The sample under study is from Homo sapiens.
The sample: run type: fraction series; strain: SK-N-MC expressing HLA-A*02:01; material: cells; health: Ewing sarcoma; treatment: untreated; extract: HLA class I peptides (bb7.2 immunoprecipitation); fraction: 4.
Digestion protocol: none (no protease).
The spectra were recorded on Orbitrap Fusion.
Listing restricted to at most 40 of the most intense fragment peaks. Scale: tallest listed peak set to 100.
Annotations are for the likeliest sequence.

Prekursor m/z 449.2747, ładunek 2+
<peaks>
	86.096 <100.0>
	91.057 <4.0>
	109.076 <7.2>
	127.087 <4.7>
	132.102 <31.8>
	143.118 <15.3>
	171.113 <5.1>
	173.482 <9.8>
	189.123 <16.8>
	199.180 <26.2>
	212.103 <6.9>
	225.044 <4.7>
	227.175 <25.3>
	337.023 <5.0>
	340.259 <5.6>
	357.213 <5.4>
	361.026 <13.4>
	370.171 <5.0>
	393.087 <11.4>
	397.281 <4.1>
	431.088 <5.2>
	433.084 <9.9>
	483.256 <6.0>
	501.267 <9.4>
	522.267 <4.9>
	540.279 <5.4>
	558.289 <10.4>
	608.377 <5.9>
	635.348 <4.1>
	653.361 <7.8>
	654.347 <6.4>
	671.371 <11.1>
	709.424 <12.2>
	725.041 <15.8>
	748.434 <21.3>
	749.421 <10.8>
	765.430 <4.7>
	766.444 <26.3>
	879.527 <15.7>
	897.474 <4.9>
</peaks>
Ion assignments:
y(1) +L 132.102
y(2) +G 189.123
y(5) +PNT 501.267
y(6) +G 558.289
y(7) +L 671.371
b(2) +IL 227.175
b(3) +L 340.259
b(4) +G 397.281
b(6) +PN 608.377
b(7) +T 709.424
b(8) +G 766.444
y(2)-18 171.113
y(5)-18 483.256
y(6)-18 540.279
y(7)-18 653.361
y(7)-17 654.347
b(8)-18 748.434
b(8)-17 749.421
a(2) 199.180
int(PN) 212.103
int(GPNT) 370.171
immonium L/I 86.096
Candidate sequences:
  ILLGPNTGL, 0.99
PTMs: none; Calculated monoisotopic mass: 896.5331 Da; Error: +1.9 ppm; From protein: Mitochondrial import receptor subunit TOM22 homolog (TOMM22, Q9NS69); Organism: Homo sapiens